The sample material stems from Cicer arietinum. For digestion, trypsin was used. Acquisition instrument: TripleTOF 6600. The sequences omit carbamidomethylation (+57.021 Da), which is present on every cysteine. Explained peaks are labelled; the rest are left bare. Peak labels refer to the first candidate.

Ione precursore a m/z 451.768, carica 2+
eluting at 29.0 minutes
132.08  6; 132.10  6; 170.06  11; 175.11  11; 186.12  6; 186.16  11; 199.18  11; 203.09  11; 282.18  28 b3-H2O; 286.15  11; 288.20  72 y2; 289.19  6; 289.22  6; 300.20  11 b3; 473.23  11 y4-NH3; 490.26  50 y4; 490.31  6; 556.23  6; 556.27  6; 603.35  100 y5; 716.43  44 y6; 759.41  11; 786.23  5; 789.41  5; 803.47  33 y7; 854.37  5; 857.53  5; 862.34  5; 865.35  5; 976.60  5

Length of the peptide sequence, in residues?
It contains 8 residues.

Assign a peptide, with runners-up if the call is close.
VSILSDLR - 99%

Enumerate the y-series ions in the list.
y2, y4, y5, y6 and y7.

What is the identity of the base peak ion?
The peak at m/z 603.35 is assigned to y5, which represents the last 5 residues (LSDLR), charge 1+.

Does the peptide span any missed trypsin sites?
None present.

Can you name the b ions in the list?
b3.